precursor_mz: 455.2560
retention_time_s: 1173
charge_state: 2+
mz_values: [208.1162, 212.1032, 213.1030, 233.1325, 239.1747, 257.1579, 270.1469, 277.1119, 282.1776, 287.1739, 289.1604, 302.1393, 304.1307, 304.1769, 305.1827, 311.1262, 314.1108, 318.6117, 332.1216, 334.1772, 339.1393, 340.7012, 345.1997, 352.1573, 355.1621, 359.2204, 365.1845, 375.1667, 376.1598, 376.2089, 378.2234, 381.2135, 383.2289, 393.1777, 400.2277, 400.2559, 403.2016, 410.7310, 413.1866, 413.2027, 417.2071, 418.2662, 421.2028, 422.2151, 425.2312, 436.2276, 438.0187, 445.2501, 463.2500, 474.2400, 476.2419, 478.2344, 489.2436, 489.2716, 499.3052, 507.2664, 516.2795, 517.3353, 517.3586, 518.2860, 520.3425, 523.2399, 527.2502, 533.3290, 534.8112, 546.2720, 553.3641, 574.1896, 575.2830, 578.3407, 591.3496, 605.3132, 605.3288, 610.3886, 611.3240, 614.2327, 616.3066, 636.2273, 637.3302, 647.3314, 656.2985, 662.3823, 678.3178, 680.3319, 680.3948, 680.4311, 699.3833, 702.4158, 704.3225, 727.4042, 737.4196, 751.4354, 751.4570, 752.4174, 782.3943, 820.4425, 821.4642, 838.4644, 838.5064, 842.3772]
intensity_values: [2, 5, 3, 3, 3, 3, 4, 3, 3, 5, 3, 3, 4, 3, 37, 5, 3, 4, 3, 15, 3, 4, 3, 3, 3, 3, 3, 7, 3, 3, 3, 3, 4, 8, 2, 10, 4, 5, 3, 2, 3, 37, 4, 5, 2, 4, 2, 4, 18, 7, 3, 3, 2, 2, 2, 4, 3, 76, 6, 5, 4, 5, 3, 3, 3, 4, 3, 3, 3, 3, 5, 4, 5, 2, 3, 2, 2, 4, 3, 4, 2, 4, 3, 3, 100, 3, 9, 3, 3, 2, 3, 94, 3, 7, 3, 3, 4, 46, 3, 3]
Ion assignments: 680.3948: y6, 751.4354: y7, 517.3353: y5, 838.4644: y8, 418.2662: y4, 305.1827: y3, 334.1772: internal AYV, 400.2559: y4-18, 393.1777: b4, 474.2400: b5-18, 375.1667: b4-18, 605.3288: b6, 212.1032: b3-18, 287.1739: y3-18, 410.7310: y8-18(2+), 662.3823: y6-18, 340.7012: y6(2+), 365.1845: a4
Ranked matches:
  ASAYVLSAK (secure)
Modified residues: none | Calculated monoisotopic mass: 908.4967 Da | Precursor mass error: +0.8 ppm | Protein match: Choloylglycine hydrolase family protein (BruAb1_1463, Q57C43) | Species: Brucella abortus | Measured neutral mass: 908.497 Da

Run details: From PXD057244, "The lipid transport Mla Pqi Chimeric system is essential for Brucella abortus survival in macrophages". Organism(s): Brucella abortus. Conditions of this sample: material: cell lysate; extract: Strep-tag affinity pull-down of MpcA (MagStrep XT beads). The digesting enzyme was trypsin. Mass spectrometer: timsTOF Pro.